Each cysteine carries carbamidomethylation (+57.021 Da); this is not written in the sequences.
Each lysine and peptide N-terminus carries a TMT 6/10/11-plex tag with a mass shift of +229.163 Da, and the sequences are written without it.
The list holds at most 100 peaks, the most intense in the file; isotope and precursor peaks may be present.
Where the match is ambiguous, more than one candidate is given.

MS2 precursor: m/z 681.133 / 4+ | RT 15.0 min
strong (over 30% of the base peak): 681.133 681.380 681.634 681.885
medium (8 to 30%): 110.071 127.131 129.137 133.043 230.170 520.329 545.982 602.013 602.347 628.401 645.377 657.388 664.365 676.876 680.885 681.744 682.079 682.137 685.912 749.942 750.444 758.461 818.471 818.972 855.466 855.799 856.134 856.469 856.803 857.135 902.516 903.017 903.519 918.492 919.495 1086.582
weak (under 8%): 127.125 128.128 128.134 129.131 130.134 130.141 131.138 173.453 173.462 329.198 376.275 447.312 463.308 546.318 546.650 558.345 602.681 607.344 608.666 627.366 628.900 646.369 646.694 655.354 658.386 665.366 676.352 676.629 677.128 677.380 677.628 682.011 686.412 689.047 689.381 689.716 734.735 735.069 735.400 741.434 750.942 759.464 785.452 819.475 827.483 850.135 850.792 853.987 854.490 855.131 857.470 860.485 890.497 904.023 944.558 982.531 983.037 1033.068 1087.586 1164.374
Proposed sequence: VQTSLCPAHQDKLQHGSK (prob. 0.99)
Elemental formula: C109[13C]12H200N31[15N]3O34S
Explained intensity: 80%
Source protein: Semenogelin-1 (SEMG1, P04279)
Residues: 234-251
Observed mass: 2720.503 Da
Residues whose order the peaks leave open: V1-T3
What each peak is: 376.275 (y1) | 463.308 (y2) | 520.329 (y3) | 657.388 (y4) | 329.198 (y4^2+) | 785.452 (y5) | 628.401 (y7^2+) | 685.912 (y8^2+) | 749.942 (y9^2+) | 818.471 (y10^2+) | 545.982 (y10^3+) | 853.987 (y11^2+) | 902.516 (y12^2+) | 602.013 (y12^3+) | 982.531 (y13^2+) | 655.354 (y13^3+) | 558.345 (b3) | 645.377 (b4) | 758.461 (b5) | 918.492 (b6) | 1086.582 (b8) | 676.352 (b10^2+) | 608.666 (b12^3+) | 1033.068 (b14^2+) | 689.047 (b14^3+) | 734.735 (b15^3+) | 627.366 (b4-H2O) | 741.434 (b5-NH3) | 890.497 (a6) | 676.629 (prec-H2O^4+) | 676.876 (prec-NH3^4+) | 681.133 (prec^4+) | 110.071 (imm. H) | 133.043 (imm. C(cam)) | 230.170 (intact tag) | 127.125 (tag reporter) | 127.131 (tag reporter) | 128.128 (tag reporter) | 128.134 (tag reporter) | 129.131 (tag reporter) | 129.137 (tag reporter) | 130.134 (tag reporter) | 130.141 (tag reporter) | 131.138 (tag reporter) | 546.318 (y10^3+ isotope) | 546.650 (y10^3+ 2nd isotope) | 602.347 (y12^3+ isotope) | 602.681 (y12^3+ 2nd isotope) | 628.900 (y7^2+ isotope) | 658.386 (y4 isotope) | 677.128 (prec-NH3^4+ isotope) | 677.380 (prec-NH3^4+ 2nd isotope) | 677.628 (prec-NH3^4+ 3rd isotope) | 681.380 (prec^4+ isotope) | 681.634 (prec^4+ 2nd isotope) | 681.885 (prec^4+ 3rd isotope) | 686.412 (y8^2+ isotope) | 689.381 (b14^3+ isotope) | 689.716 (b14^3+ 2nd isotope) | 735.069 (b15^3+ isotope) | 735.400 (b15^3+ 2nd isotope) | 750.444 (y9^2+ isotope) | 750.942 (y9^2+ 2nd isotope) | 759.464 (b5 isotope) | 818.972 (y10^2+ isotope) | 819.475 (y10^2+ 2nd isotope) | 854.490 (y11^2+ isotope) | 903.017 (y12^2+ isotope) | 903.519 (y12^2+ 2nd isotope) | 904.023 (y12^2+ 3rd isotope) | 919.495 (b6 isotope) | 983.037 (y13^2+ isotope) | 1087.586 (b8 isotope)

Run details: Organism(s): Homo sapiens. Experimental condition: material: sperm from semen; clinical group: normal. The sample was digested using trypsin. Setup: Orbitrap Fusion, HCD.